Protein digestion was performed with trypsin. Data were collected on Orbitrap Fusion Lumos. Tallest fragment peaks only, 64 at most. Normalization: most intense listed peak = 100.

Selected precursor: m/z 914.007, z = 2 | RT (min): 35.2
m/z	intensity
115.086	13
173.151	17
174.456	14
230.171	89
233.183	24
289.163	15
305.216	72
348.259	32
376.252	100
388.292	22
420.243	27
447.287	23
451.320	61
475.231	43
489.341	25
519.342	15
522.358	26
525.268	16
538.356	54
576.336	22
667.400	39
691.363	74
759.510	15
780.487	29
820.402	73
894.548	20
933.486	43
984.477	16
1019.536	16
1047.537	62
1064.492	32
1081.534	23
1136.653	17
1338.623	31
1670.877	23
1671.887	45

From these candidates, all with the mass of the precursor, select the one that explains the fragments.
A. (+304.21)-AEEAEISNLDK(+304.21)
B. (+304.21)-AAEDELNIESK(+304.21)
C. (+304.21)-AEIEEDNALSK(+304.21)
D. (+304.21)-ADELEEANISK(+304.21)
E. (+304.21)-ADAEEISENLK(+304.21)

Answer: B
Number of matched b and y ions: 2 for A, 12 for B, 3 for C, 3 for D and 6 for E.

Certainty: 0.99
Assignments: 305.216 = whole tag | 348.259 = a1 | 376.252 = b1 | 447.287 = b2 | 451.320 = y1 | 538.356 = y2 | 576.336 = b3 | 667.400 = y3 | 691.363 = b4 | 780.487 = y4 | 820.402 = b5 | 933.486 = b6 | 1019.536 = a7 | 1047.537 = b7 | 1136.653 = y7